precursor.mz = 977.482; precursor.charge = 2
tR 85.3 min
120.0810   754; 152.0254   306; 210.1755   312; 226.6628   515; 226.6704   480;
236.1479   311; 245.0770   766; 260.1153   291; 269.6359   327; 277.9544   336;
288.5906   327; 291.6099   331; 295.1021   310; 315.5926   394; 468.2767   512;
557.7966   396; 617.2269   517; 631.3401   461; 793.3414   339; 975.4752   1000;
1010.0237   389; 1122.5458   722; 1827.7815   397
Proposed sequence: [TMTpro]-YYGGTEFIDELETL
Probability: 80%
Not ruled out: n/a
Observed mass: 1952.949 Da
Peaks accounted for:
120.0810   754 = immonium F; 152.0254   306 = ?; 210.1755   312 = ?; 226.6628   515 = ?; 226.6704   480 = ?;
236.1479   311 = ?; 245.0770   766 = ?; 260.1153   291 = ?; 269.6359   327 = ?; 277.9544   336 = ?;
288.5906   327 = ?; 291.6099   331 = ?; 295.1021   310 = ?; 315.5926   394 = ?; 468.2767   512 = b1;
557.7966   396 = ?; 617.2269   517 = ?; 631.3401   461 = b2; 793.3414   339 = ?; 975.4752   1000 = b6;
1010.0237   389 = ?; 1122.5458   722 = b7; 1827.7815   397 = ?

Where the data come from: The sample analysed here came from Homo sapiens. Experimental condition: strain: LNCaP; material: nuclear lysate. Digestion enzyme: trypsin. MS instrument: Orbitrap Exploris 480 | fragmentation: HCD.